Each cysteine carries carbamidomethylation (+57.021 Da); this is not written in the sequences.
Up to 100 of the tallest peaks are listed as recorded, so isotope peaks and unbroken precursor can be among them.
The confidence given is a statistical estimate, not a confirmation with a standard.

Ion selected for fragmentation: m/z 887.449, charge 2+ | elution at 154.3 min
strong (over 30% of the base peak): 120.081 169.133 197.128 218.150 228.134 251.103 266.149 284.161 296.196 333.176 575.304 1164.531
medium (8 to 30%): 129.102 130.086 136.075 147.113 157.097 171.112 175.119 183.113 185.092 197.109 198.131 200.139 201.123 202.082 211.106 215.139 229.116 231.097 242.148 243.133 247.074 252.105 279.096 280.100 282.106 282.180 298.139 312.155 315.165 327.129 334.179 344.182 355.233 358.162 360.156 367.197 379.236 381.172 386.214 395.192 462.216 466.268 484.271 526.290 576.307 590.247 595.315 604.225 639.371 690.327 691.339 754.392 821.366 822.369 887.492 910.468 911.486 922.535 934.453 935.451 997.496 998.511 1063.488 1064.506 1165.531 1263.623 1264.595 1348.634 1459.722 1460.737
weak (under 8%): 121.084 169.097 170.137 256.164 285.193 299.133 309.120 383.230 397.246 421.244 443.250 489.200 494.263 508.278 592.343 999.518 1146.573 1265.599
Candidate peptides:
1. LNSPVVTELMDLEDAK (prob. 0.99)
Modified residues: none
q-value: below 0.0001
Species: Proteus mirabilis
Observed mass: 1772.883 Da
Order not fixed by the main ion series: L1-N2, P4-V5
Labelled peaks:
m/z 147.113: y1
m/z 218.150: y2
m/z 333.176: y3
m/z 462.216: y4
m/z 575.304: y5
m/z 690.327: y6
m/z 821.366: y7
m/z 934.453: y8
m/z 1063.488: y9
m/z 1164.531: y10
m/z 1263.623: y11
m/z 1459.722: y13
m/z 228.134: b2
m/z 315.165: b3
m/z 129.102: y1-H2O
m/z 130.086: y1-NH3
m/z 201.123: y2-NH3
m/z 211.106: b2-NH3
m/z 298.139: b3-NH3
m/z 395.192: b4-NH3
m/z 494.263: b5-NH3
m/z 592.343: b6-H2O
m/z 200.139: a2
m/z 266.149: int. SPV-H2O
m/z 284.161: int. SPV
m/z 296.196: int. PVV
m/z 299.133: int. NSP
m/z 344.182: int. TEL
m/z 358.162: int. DLE
m/z 360.156: int. LMD
m/z 383.230: int. SPVV
m/z 397.246: int. PVVT
m/z 443.250: int. VTEL
m/z 489.200: int. ELMD
m/z 639.371: int. PVVTEL
m/z 334.179: y3 iso1
m/z 576.307: y5 iso1
m/z 822.369: y7 iso1
m/z 935.451: y8 iso1
m/z 1165.531: y10 iso1
m/z 1460.737: y13 iso1

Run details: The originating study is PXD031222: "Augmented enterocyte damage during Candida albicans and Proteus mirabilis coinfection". Organisms in this study: Candida albicans and Proteus mirabilis HI4320. Sample conditions: strain: HI4320; medium: KBM cell culture medium; treatment: none (unconditioned medium); time: 5 h. Proteolysis: trypsin. MS instrument: Q Exactive HF.